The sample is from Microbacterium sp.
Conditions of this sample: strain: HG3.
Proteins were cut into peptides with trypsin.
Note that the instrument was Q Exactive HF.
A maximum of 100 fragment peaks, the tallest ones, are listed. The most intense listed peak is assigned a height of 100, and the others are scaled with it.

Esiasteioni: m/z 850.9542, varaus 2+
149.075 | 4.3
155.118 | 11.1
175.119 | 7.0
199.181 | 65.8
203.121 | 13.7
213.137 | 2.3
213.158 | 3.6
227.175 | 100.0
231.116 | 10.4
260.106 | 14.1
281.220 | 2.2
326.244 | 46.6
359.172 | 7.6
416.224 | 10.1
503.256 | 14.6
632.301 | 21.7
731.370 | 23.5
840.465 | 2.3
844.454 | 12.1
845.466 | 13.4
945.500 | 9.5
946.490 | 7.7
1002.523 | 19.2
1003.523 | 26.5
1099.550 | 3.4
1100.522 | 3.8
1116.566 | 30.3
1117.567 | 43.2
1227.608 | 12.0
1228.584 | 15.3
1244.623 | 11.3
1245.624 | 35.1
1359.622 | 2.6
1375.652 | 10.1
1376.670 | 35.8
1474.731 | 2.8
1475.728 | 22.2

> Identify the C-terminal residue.
Residue: arginine (R).

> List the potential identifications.
1. LIVMQNGTIVESGPSR (confidence 99%)

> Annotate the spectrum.
175.119 [y1] | 199.181 [a2] | 203.121 [internal-VM-CO] | 213.158 [internal-IV] | 227.175 [b2] | 231.116 [internal-VM] | 260.106 [internal-MQ] | 326.244 [b3] | 359.172 [internal-VMQ] | 416.224 [y4] | 503.256 [y5] | 632.301 [y6] | 731.370 [y7] | 844.454 [y8] | 945.500 [y9] | 1002.523 [y10] | 1099.550 [y11-NH3] | 1116.566 [y11] | 1227.608 [y12-NH3] | 1244.623 [y12] | 1375.652 [y13] | 1474.731 [y14]

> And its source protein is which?
ABC transporter ATP-binding protein (MLI01_17740, A0A4Y4B7W5, Microbacterium maritypicum), residues 230 to 245.

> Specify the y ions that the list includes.
y1, y4, y5, y6, y7, y8, y9, y10, y11, y12, y13 and y14.

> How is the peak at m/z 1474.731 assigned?
That peak, m/z 1474.731, is y14: the last 14 residues (VMQNGTIVESGPSR), charge 1+.